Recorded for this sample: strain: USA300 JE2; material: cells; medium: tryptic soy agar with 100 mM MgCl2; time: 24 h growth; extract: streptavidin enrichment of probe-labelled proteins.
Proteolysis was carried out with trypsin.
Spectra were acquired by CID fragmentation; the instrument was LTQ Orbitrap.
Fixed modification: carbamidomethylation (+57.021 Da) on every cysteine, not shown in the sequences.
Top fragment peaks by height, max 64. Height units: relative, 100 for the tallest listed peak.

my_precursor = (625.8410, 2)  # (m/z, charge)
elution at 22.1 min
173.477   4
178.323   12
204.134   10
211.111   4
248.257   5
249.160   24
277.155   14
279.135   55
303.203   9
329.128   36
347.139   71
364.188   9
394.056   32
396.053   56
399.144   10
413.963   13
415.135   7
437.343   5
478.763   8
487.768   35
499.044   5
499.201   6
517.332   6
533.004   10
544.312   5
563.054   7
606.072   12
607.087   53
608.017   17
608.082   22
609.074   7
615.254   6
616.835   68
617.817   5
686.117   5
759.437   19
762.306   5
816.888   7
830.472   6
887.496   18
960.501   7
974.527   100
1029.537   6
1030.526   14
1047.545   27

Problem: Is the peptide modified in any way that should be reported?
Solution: The answer is no.

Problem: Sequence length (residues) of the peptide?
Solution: 12 residues long.

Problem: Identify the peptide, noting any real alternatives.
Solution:
1) YLSGAQNTLVGK [firm, 99%]

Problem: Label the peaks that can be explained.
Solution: 204.134 (y(2)), 303.203 (y(3)), 517.332 (y(5)), 759.437 (y(7)), 830.472 (y(8)), 887.496 (y(9)), 974.527 (y(10)), 487.768 (y(10)^2+), 544.312 (y(11)^2+), 277.155 (b(2)), 364.188 (b(3)), 1047.545 (b(10)), 478.763 (y(10)-H2O^2+), 1029.537 (b(10)-H2O), 1030.526 (b(10)-NH3), 249.160 (a(2)), 616.835 (precursor-H2O^2+)